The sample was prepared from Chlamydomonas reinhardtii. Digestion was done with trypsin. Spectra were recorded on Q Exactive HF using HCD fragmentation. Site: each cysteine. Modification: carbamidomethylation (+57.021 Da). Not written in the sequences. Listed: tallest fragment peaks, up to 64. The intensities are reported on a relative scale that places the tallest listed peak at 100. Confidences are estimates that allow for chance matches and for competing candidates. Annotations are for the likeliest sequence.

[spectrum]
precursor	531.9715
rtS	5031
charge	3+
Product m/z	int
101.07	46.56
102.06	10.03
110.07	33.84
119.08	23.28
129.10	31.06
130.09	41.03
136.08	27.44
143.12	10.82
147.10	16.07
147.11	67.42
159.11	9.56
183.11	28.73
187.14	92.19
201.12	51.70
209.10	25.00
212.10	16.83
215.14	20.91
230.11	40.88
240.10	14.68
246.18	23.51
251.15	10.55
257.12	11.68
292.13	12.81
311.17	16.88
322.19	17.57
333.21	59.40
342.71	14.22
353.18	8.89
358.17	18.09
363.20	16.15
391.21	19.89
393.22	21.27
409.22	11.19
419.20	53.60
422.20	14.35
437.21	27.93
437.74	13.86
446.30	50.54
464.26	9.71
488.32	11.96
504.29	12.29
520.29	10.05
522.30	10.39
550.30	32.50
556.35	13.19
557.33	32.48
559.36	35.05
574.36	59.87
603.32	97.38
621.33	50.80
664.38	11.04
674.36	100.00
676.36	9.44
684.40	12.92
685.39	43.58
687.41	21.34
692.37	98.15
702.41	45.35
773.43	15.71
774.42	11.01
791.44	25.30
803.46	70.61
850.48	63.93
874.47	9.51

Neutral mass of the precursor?
1592.893 Da [(m/z − 1.00728) × 3].

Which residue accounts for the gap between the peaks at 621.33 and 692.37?
The spacing of 71.04 matches alanine (A), whose residue mass is 71.04.

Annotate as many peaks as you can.
147.11 -> y1, 246.18 -> y2, 333.21 -> y3, 446.30 -> y4, 574.36 -> y5, 702.41 -> y6, 803.46 -> y7, 437.21 -> b4, 550.30 -> b5, 621.33 -> b6, 311.17 -> b6^2, 692.37 -> b7, 791.44 -> b8, 129.10 -> y1-H2O, 130.09 -> y1-NH3, 215.14 -> y4-NH3^2, 556.35 -> y5-H2O, 557.33 -> y5-NH3, 684.40 -> y6-H2O, 685.39 -> y6-NH3, 342.71 -> y6-H2O^2, 419.20 -> b4-H2O, 603.32 -> b6-H2O, 674.36 -> b7-H2O, 773.43 -> b8-H2O, 874.47 -> b9-H2O, 437.74 -> b9-H2O^2, 102.06 -> a1, 201.12 -> a2, 409.22 -> a4, 664.38 -> a7, 209.10 -> internal-AH, 212.10 -> internal-TQ-H2O, 230.11 -> internal-TQ, 251.15 -> internal-HL, 257.12 -> internal-QQ, 322.19 -> internal-AHL, 358.17 -> internal-TQQ, 393.22 -> internal-AHLA, 101.07 -> Q immonium, 110.07 -> H immonium

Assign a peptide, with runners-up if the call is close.
  EVAHLAAVTQQLSVK	near certain, 99%

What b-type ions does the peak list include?
b4, b5, b6, b7 and b8.

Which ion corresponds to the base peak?
Peak at m/z 674.36, assigned b7-H2O: the first 7 residues (EVAHLAA), charge 1+ after loss of water.